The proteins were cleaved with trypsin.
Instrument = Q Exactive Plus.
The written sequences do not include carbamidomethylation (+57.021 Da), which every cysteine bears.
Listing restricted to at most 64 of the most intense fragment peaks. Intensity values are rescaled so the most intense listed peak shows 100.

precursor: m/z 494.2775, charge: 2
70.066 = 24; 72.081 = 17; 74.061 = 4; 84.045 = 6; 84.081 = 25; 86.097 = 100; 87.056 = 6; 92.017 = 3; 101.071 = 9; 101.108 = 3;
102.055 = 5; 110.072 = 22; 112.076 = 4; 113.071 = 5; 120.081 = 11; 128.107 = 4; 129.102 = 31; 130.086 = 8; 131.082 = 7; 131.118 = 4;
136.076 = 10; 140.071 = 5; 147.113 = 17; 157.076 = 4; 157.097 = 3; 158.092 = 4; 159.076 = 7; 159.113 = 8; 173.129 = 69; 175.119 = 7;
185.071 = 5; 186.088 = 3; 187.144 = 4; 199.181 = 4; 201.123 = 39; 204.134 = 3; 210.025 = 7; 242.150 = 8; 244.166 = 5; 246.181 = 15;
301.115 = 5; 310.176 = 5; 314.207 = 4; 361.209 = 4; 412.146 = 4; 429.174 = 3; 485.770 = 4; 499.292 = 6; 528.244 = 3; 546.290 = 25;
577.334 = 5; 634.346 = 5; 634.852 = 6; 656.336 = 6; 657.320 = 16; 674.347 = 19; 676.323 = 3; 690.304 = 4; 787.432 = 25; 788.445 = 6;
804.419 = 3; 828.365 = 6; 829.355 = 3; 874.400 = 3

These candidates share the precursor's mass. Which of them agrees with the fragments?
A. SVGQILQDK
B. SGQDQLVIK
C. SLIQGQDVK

C. Series b and y, matched ions: 1 for A, 1 for B and 9 for C.

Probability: 99%
Peak annotations: 72.081 = V immonium; 84.045 = Q-NH3 immonium; 84.081 = K-NH3 immonium; 86.097 = L/I immonium; 101.071 = Q immonium; 101.108 = K immonium; 129.102 = y1-H2O+; 130.086 = y1-NH3+; 147.113 = y1+; 158.092 = int QG-CO; 173.129 = a2+; 186.088 = int QG; 201.123 = b2+; 242.150 = int IQ; 246.181 = y2+; 301.115 = int GQD; 314.207 = b3+; 361.209 = y3+; 429.174 = int QGQD; 499.292 = b5+; 546.290 = y5+; 656.336 = y6-H2O+; 657.320 = y6-NH3+; 674.347 = y6+; 787.432 = y7+